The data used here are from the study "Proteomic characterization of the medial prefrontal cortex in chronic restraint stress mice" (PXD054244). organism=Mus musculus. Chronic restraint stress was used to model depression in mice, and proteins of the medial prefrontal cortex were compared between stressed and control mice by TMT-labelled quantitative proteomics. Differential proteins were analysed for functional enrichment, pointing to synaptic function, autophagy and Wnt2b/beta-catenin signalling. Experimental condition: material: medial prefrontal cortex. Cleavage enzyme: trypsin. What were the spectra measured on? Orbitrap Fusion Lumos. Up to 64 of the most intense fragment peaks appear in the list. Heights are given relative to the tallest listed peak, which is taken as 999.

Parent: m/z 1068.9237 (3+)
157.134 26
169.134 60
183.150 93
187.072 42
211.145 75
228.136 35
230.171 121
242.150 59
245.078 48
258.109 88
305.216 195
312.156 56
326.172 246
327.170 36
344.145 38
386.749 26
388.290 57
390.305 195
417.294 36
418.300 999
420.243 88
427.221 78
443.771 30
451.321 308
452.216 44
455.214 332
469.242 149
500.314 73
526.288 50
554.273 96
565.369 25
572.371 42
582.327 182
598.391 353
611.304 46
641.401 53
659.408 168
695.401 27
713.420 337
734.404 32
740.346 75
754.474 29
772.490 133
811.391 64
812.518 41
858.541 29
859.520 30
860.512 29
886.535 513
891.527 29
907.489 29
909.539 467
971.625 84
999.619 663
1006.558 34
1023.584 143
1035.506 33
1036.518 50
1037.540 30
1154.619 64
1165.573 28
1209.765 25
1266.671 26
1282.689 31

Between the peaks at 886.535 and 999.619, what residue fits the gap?
Peak-to-peak difference 113.084; matches leucine or isoleucine (L/I), residue mass 113.084.

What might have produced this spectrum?
(+304.21)-IPGSINIPLDEVGEALQMNPVDFK(+304.21)
Estimated probability: 0.99

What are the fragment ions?
int IP-CO (183.150); int GE (187.072); int IP (211.145); int IN (228.136); int LQ (242.150); int DE (245.078); int GEA (258.109); intact tag (305.216); int PVD (312.156); int PLD (326.172); int DEV (344.145); a(1) (390.305); b(1) (418.300); y(1) (451.321); int PLDE (455.214); int PGSIN (469.242); b(3) (572.371); int PGSINI (582.327); y(2) (598.391); int PLDEVG (611.304); b(4)-H2O (641.401); b(4) (659.408); y(3)-H2O (695.401); y(3) (713.420); b(5)-H2O (754.474); b(5) (772.490); a(6) (858.541); b(6) (886.535); y(5)-H2O (891.527); y(5) (909.539); a(7) (971.625); b(7) (999.619); y(6)-NH3 (1006.558); y(6) (1023.584); y(7) (1154.619); b(9) (1209.765); y(8) (1282.689)

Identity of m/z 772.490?
m/z 772.490 represents b(5), namely the first 5 residues (IPGSI), charge 1+.